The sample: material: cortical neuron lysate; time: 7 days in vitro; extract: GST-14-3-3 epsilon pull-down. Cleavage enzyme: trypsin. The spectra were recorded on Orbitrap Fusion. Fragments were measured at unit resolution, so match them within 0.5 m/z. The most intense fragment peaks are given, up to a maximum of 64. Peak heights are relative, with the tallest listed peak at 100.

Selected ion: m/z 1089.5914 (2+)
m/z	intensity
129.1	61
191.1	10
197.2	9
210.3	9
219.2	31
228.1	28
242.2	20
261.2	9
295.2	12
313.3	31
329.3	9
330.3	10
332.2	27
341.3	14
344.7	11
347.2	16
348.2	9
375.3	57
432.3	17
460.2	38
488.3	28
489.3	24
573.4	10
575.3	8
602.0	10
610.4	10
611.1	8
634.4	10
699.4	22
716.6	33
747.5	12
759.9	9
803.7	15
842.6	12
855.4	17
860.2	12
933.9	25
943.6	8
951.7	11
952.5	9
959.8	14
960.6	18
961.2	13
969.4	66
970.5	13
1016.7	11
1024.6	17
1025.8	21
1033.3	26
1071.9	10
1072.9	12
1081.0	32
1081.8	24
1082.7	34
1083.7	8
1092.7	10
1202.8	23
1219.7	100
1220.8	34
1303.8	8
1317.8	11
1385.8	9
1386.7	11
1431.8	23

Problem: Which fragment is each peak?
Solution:
| m/z | ion |
|---|---|
| 375.3 | y4 |
| 489.3 | y5 +N |
| 699.4 | y7 +PI |
| 855.4 | y8 +R |
| 1082.7 | y10 +LN |
| 1219.7 | y11 +H |
| 610.4 | y11²⁺ |
| 1431.8 | y13 +PD |
| 716.6 | y13²⁺ |
| 759.9 | y14²⁺ +S |
| 803.7 | y15²⁺ +S |
| 860.2 | y16²⁺ +L |
| 1033.3 | y19²⁺ +KAF |
| 242.2 | b2 +IK |
| 313.3 | b3 +A |
| 460.2 | b4 +F |
| 573.4 | b5 +L |
| 747.5 | b7 +SS |
| 1016.7 | b19²⁺ |
| 129.1 | y1-H2O |
| 295.2 | b3-H2O |
| 432.3 | a4 |
| 969.4 | y9 or y18²⁺ |
| 1081.0 | parent-H2O²⁺ |
| 1083.7 | y10 M+1 |
| 1220.8 | y11 M+1 |

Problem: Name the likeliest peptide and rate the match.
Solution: IKAFLSSPDHLNRPINGNGK
Probability correct: 99%

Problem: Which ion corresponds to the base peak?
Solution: The signal at m/z 1219.7 corresponds to y11, namely the last 11 residues (HLNRPINGNGK), charge 1+.

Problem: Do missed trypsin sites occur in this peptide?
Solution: The chain stayed uncut after K2, which makes 1.